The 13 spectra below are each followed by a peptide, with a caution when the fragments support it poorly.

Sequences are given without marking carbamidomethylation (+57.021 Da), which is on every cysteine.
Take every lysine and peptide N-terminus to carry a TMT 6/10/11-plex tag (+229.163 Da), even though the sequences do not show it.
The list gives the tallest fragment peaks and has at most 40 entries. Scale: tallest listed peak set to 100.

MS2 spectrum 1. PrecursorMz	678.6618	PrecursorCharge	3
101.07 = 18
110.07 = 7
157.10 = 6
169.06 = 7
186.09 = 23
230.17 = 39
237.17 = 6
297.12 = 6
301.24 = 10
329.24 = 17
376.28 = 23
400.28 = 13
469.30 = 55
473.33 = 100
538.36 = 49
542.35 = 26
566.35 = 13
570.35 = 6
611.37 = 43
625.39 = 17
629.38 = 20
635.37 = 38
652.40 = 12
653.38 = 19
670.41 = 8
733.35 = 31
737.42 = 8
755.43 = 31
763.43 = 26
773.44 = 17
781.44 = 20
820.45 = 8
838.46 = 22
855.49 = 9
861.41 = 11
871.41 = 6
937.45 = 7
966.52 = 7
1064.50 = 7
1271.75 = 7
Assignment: VAS(ph)PSQGQVGSSS(ph)PK (highly likely)
Marked peaks: 473.33 is y2, 469.30 is b3-H3PO4, 230.17 is whole tag, 733.35 is b5-H2O, 542.35 is y3-H3PO4, 376.28 is y1, 186.09 is internal QG, 838.46 is b7-H3PO4, 629.38 is y4-H3PO4, 781.44 is b6-H3PO4, 653.38 is b5-H3PO4, 101.07 is imm Q, 329.24 is b1, 773.44 is y6-H3PO4, 400.28 is b2, 566.35 is b4-H3PO4, 861.41 is b6-H2O, 301.24 is a1, 966.52 is b8-H3PO4, 1064.50 is b8, 237.17 is y2++, 871.41 is y6, 157.10 is internal VG

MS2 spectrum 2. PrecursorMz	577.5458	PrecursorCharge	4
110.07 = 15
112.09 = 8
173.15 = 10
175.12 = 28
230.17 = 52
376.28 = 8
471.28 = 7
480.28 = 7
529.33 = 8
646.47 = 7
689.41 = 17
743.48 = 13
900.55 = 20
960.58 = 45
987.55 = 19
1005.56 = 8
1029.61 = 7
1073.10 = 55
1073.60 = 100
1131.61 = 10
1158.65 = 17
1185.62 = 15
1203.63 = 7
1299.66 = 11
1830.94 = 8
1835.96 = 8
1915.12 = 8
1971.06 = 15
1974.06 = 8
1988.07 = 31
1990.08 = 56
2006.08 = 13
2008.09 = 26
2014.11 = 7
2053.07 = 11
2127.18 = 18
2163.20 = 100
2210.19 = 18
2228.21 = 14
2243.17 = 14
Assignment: SKS(ph)EDM(ox)DNVQSKR (about even); S(ph)KSEDM(ox)DNVQSKR (less likely); SKSEDM(ox)DNVQS(ph)KR (less likely)
The site of the modification is ambiguous.
Marked peaks for the leading candidate: 230.17 is whole tag, 960.58 is y6, 175.12 is y1, 987.55 is b5-H3PO4, 1158.65 is y8-CH4SO, 743.48 is b3-H3PO4, 112.09 is imm R-NH3, 646.47 is a2

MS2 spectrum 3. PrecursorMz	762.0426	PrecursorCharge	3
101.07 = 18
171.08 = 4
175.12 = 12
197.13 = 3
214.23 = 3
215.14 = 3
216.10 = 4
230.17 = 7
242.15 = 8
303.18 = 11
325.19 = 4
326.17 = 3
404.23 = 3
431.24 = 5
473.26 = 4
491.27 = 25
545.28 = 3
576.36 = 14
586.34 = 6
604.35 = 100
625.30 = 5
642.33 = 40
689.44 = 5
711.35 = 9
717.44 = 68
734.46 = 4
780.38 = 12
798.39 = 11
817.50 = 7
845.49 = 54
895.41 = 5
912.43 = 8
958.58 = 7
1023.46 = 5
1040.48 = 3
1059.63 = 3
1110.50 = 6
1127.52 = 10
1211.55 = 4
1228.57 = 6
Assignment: SSSLIQLTSQNSS(ph)PNQQR (highly likely)
Marked peaks: 604.35 is b4, 717.44 is b5, 845.49 is b6, 642.33 is y5, 491.27 is b3, 101.07 is imm Q, 576.36 is a4, 175.12 is y1, 303.18 is y2, 798.39 is y7-H3PO4, 1127.52 is y10-H3PO4, 711.35 is y6-H3PO4, 242.15 is internal IQ, 912.43 is y8-H3PO4, 230.17 is whole tag, 958.58 is b7, 817.50 is a6, 1228.57 is y11-H3PO4, 586.34 is b4-H2O, 431.24 is y3, 689.44 is a5, 625.30 is y5-NH3, 216.10 is internal SQ, 473.26 is b3-H2O, 197.13 is internal LT-H2O, 545.28 is y4, 1040.48 is y9-H3PO4, 1059.63 is b8, 404.23 is b2, 215.14 is internal LT

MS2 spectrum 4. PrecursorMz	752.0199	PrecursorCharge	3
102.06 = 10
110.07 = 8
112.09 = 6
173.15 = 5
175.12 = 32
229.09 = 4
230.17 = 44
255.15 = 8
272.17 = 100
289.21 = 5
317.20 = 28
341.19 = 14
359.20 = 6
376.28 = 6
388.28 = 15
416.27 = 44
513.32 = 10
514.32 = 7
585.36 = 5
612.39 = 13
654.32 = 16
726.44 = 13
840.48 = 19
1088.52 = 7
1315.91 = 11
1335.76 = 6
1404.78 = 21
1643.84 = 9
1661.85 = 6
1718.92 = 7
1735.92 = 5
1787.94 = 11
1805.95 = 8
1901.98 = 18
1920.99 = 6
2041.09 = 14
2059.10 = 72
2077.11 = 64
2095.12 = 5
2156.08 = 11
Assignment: SVPVNNLPERS(ph)PTDS(ph)PR (highly likely); SVPVNNLPERS(ph)PT(ph)DSPR (less likely)
The site of the modification is ambiguous.
Marked peaks for the leading candidate: 272.17 is y2, 416.27 is b2, 230.17 is whole tag, 175.12 is y1, 317.20 is b1, 1404.78 is b11-H3PO4, 840.48 is b6, 654.32 is y6-H3PO4, 388.28 is a2, 341.19 is y3-H3PO4, 612.39 is b4, 726.44 is b5, 513.32 is b3, 102.06 is imm E, 255.15 is y2-NH3, 1335.76 is b10, 112.09 is imm R-NH3, 289.21 is a1, 229.09 is internal NN

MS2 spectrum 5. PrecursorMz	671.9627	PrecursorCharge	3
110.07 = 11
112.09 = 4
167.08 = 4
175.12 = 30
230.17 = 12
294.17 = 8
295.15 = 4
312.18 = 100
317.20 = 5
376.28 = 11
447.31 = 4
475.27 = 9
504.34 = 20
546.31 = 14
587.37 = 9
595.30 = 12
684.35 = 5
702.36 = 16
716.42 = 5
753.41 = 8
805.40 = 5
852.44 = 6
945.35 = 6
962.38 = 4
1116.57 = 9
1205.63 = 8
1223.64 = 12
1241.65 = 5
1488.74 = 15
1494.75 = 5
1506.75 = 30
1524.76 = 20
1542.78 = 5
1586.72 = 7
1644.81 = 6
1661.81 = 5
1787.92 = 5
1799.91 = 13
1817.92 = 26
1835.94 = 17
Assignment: SSAASS(ph)PAAGRS(ph)PADHR (more likely than not); SSAAS(ph)SPAAGRS(ph)PADHR (less likely)
The site of the modification is ambiguous.
Marked peaks for the leading candidate: 312.18 is y2, 175.12 is y1, 702.36 is b6-H3PO4, 546.31 is b4, 230.17 is whole tag, 595.30 is y5, 110.07 is imm H, 475.27 is b3, 1116.57 is y11-H3PO4, 294.17 is y2-H2O, 317.20 is b1, 112.09 is imm R-NH3, 295.15 is y2-NH3

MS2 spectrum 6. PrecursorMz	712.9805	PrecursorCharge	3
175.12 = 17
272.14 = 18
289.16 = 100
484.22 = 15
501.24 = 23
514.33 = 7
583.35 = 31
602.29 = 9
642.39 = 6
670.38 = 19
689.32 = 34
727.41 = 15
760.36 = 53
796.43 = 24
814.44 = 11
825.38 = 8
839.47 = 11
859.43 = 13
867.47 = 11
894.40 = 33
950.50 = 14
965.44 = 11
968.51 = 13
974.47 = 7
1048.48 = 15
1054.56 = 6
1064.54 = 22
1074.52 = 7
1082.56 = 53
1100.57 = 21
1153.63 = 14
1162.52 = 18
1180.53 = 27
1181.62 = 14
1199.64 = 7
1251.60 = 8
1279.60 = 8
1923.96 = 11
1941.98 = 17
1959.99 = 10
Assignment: RQS(ph)SGS(ph)ATNVASTPDNR (about even); RQSS(ph)GS(ph)ATNVASTPDNR (less likely)
The site of the modification is ambiguous.
Marked peaks for the leading candidate: 289.16 is y2, 760.36 is y7, 689.32 is y6, 894.40 is b6-H3PO4, 583.35 is b3-H3PO4, 1180.53 is b9-H3PO4, 501.24 is y4, 670.38 is b4-H3PO4, 272.14 is y2-NH3, 175.12 is y1, 484.22 is y4-NH3, 727.41 is b5-H3PO4, 859.43 is y8, 965.44 is b7-H3PO4, 602.29 is y5, 825.38 is b5, 1279.60 is b10-H3PO4, 514.33 is b2, 1074.52 is y10

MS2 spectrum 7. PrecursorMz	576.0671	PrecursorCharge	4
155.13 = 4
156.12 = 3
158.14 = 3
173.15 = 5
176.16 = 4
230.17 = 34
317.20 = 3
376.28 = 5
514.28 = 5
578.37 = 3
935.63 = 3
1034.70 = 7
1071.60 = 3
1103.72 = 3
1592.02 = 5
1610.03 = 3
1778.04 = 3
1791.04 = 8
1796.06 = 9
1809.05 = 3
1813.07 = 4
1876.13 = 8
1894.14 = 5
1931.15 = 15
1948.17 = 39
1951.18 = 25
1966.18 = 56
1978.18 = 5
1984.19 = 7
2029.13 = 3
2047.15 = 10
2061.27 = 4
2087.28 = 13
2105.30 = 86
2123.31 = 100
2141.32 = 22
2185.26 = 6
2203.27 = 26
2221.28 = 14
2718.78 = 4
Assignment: SQS(ph)MKS(ph)VKTTK (highly likely)
Marked peaks: 230.17 is whole tag, 1034.70 is y5, 514.28 is b3-H3PO4, 376.28 is y1, 1592.02 is y8-H3PO4, 1103.72 is y6-H3PO4, 578.37 is y3, 935.63 is y4, 317.20 is b1

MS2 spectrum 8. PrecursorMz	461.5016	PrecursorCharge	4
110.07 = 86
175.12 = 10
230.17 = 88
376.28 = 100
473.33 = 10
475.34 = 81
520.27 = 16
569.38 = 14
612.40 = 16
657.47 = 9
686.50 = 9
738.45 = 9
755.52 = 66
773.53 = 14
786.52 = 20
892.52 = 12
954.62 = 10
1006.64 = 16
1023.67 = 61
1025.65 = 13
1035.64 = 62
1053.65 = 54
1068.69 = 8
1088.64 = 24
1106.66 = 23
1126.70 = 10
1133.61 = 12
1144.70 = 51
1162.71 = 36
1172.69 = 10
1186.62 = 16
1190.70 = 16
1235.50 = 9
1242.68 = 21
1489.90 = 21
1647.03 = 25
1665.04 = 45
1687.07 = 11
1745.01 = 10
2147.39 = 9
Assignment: VKS(ph)PGS(ph)GHVK (almost certain)
Marked peaks: 376.28 is y1, 230.17 is whole tag, 110.07 is imm H, 475.34 is y2, 755.52 is b3-H3PO4, 612.40 is y3, 1133.61 is b7-H3PO4, 892.52 is y7-H3PO4, 738.45 is y5-H3PO4, 686.50 is b2

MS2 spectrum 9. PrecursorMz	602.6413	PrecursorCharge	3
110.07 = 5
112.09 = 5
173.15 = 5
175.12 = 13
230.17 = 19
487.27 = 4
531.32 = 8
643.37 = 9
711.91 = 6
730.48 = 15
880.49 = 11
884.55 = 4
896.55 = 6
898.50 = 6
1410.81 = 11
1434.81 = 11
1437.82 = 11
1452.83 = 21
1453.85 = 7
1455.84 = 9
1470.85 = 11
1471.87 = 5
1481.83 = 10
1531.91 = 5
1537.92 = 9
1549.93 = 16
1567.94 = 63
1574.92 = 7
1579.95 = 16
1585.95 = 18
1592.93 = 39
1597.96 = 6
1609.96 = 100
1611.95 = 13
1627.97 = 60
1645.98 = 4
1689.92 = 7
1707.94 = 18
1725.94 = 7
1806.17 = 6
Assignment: S(ph)STRAPS(ph)PTKR (about even); SS(ph)TRAPS(ph)PTKR (less likely); SST(ph)RAPS(ph)PTKR (less likely)
The site of the modification is ambiguous.
Marked peaks for the leading candidate: 230.17 is whole tag, 730.48 is y4, 175.12 is y1, 643.37 is b4-H3PO4, 896.55 is y6-H3PO4, 112.09 is imm R-NH3, 487.27 is b3-H3PO4

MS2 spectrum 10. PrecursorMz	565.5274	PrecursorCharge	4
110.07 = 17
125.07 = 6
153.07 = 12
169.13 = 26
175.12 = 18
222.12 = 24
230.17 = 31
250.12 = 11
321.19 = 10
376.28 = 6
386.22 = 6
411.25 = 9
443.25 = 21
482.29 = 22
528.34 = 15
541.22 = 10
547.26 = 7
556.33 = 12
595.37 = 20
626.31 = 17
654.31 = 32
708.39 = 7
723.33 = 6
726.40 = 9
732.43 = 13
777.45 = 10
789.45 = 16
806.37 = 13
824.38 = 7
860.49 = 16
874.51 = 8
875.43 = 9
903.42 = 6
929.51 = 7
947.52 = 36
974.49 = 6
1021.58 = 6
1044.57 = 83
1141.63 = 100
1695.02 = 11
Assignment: S(ph)SGLS(ph)TPVPPSAGHLAHVR (less likely); S(ph)SGLST(ph)PVPPSAGHLAHVR (less likely); SS(ph)GLS(ph)TPVPPSAGHLAHVR (less likely); SS(ph)GLST(ph)PVPPSAGHLAHVR (less likely)
The site of the modification is ambiguous.
Marked peaks for the leading candidate: 1141.63 is y11, 1044.57 is y10, 947.52 is y9, 654.31 is b4, 230.17 is whole tag, 482.29 is y4, 443.25 is b3-H3PO4, 595.37 is y5, 175.12 is y1, 626.31 is a4, 110.07 is imm H, 860.49 is y8, 789.45 is y7, 732.43 is y6, 556.33 is b4-H3PO4, 541.22 is b3, 411.25 is y3, 547.26 is internal PPSAGH, 824.38 is b6-H3PO4, 929.51 is y9-H2O, 386.22 is b2-H3PO4, 723.33 is b5-H3PO4

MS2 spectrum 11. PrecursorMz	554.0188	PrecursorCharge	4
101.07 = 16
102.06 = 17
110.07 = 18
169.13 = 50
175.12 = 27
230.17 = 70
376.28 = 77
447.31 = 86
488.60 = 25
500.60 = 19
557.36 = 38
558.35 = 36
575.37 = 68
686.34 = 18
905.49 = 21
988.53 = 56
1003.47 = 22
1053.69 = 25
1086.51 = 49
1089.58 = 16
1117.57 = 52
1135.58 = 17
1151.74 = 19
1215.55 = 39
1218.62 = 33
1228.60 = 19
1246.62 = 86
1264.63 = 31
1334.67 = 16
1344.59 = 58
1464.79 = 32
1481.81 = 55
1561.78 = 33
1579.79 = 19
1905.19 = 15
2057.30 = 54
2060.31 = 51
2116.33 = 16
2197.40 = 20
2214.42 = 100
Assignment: NRHS(ph)AQT(ph)EEPVQAK (almost certain)
Marked peaks: 447.31 is y2, 376.28 is y1, 230.17 is whole tag, 575.37 is y3, 1344.59 is b9-H3PO4, 1086.51 is b7-H3PO4, 1215.55 is b8-H3PO4, 557.36 is y3-H2O, 558.35 is y3-NH3, 1003.47 is b6, 905.49 is b6-H3PO4, 110.07 is imm H, 102.06 is imm E, 101.07 is imm Q

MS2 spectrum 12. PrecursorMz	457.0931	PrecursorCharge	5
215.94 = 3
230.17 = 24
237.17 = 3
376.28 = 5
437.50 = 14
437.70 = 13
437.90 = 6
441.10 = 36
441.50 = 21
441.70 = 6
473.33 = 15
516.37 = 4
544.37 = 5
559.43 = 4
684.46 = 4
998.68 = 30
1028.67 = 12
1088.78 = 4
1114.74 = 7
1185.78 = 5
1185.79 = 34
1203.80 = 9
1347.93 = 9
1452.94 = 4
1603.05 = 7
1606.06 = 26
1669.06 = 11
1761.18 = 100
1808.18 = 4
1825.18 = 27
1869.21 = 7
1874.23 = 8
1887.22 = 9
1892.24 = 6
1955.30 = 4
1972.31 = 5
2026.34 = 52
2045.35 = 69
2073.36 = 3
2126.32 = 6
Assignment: KATKS(ph)PAKPK (more likely than not); KAT(ph)KSPAKPK (less likely)
The site of the modification is ambiguous.
Marked peaks for the leading candidate: 1185.79 is b5-H3PO4, 998.68 is y5, 230.17 is whole tag, 473.33 is y2, 437.50 is precursor-H3PO4^5, 437.70 is precursor-H3PO4^5 iso1, 437.90 is precursor-H3PO4^5 iso2, 376.28 is y1, 1808.18 is b9-H3PO4, 559.43 is a1, 237.17 is y2++

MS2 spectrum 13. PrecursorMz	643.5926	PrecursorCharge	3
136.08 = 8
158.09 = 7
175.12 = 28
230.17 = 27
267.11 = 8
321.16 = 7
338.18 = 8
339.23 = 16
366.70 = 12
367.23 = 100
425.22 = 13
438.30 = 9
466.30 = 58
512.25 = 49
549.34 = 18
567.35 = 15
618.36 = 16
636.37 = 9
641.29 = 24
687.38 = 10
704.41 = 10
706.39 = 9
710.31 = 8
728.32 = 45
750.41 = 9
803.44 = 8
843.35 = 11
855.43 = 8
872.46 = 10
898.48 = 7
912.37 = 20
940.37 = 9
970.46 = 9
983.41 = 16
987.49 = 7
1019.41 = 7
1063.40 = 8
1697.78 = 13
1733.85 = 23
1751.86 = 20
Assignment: HVTS(ph)NAS(ph)DSESSYR (highly likely)
Marked peaks: 367.23 is b1, 466.30 is b2, 512.25 is y4, 728.32 is y6, 175.12 is y1, 230.17 is whole tag, 641.29 is y5, 912.37 is y8-H3PO4, 549.34 is b3-H2O, 983.41 is y9-H3PO4, 339.23 is a1, 567.35 is b3, 425.22 is y3, 843.35 is y7, 438.30 is a2, 636.37 is b4-H3PO4, 750.41 is b5-H3PO4, 136.08 is imm Y, 710.31 is y6-H2O, 338.18 is y2, 321.16 is y2-NH3, 158.09 is y1-NH3

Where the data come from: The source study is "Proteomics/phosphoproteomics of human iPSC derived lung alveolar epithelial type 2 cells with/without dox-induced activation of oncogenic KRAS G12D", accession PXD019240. The sample derives from Homo sapiens. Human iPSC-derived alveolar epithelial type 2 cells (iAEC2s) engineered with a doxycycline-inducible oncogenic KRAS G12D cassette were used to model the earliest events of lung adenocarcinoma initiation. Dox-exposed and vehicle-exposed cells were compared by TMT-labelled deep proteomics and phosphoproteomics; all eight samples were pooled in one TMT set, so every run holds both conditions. Digestion: trypsin. Data were collected on Q Exactive HF-X. Multiply charged fragments may be listed at their singly charged m/z, since the data were charge-deconvoluted.